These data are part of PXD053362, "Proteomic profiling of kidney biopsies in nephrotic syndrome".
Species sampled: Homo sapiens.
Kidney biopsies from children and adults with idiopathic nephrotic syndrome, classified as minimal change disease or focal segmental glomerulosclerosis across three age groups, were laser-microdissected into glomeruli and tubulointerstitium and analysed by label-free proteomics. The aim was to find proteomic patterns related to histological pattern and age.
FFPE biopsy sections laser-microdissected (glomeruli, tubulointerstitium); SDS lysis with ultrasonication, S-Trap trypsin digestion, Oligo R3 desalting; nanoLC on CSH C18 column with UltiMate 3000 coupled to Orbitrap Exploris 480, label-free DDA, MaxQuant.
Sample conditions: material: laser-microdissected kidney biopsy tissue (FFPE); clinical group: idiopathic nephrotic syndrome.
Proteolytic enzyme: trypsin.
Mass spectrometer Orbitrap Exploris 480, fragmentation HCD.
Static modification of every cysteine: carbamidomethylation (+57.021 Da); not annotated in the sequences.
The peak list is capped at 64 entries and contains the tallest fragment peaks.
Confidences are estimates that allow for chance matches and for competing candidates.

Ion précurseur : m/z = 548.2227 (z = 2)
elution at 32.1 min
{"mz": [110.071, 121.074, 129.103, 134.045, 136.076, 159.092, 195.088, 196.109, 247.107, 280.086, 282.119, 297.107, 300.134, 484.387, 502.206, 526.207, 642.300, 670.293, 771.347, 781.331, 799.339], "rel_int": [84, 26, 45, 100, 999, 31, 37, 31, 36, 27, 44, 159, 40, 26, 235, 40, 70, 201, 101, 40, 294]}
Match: HGSYGPAEYD - near certain
PTMs: none | Elemental formula: C48H62N12O18 | Error: +0.3 ppm | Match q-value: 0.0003 | Protein match: Filaggrin-2 (FLG2, Q5D862) | Residues: 2346-2355 | Taxon: Homo sapiens | Observed mass: 1094.431 Da | Order taken from the database: H1-G2, Y4-G5
Assigned peaks:
* 134.05 = y1+
* 297.11 = y2+
* 195.09 = b2+
* 282.12 = b3+
* 502.21 = b5+
* 300.13 = b6++
* 670.29 = b7+
* 799.34 = b8+
* 781.33 = b8-H2O+
* 642.30 = a7+
* 771.35 = a8+
* 110.07 = imm. H
* 136.08 = imm. Y